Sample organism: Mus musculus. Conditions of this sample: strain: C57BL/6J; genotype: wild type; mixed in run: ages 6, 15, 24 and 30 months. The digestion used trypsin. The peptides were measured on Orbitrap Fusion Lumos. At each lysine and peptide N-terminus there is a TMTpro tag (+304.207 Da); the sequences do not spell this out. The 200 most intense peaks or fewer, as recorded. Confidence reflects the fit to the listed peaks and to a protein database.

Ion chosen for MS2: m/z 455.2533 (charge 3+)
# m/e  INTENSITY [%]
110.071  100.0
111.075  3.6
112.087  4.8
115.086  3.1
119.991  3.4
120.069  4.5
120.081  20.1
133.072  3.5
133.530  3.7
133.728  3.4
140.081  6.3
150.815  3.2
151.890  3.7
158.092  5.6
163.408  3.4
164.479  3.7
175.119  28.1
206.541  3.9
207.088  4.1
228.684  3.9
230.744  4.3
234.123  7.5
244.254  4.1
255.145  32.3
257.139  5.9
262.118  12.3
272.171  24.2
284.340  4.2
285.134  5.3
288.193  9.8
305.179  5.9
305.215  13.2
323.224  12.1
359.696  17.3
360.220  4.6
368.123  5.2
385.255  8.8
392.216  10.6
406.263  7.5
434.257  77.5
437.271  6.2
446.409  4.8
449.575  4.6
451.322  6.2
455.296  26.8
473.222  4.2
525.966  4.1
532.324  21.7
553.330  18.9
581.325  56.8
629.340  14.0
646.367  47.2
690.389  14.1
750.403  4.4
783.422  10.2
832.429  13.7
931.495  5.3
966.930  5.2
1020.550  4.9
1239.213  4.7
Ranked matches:
* EFHNFIPR (0.99)
Calculated monoisotopic mass: 1362.7369 Da | Mass error: +0.8 ppm | Intensity explained: 76% | Bond coverage: 7 of 7 | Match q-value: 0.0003 | Neutral mass: 1362.738 Da | Order not fixed by the main ion series: none
Labelled peaks: 175.119 -> y1; 272.171 -> y2; 385.255 -> y3; 532.324 -> y4; 646.367 -> y5; 783.422 -> y6; 392.216 -> y6++; 434.257 -> b1; 581.325 -> b2; 359.696 -> b3++; 832.429 -> b4; 158.092 -> y1-NH3; 255.145 -> y2-NH3; 629.340 -> y5-NH3; 406.263 -> a1; 553.330 -> a2; 690.389 -> a3; 449.575 -> prec-NH3+++; 234.123 -> int NF-CO; 257.139 -> int FH-CO; 262.118 -> int NF; 285.134 -> int FH; 110.071 -> immonium H; 112.087 -> immonium R-NH3; 120.081 -> immonium F; 305.215 -> tag ion; 111.075 -> immonium H isotope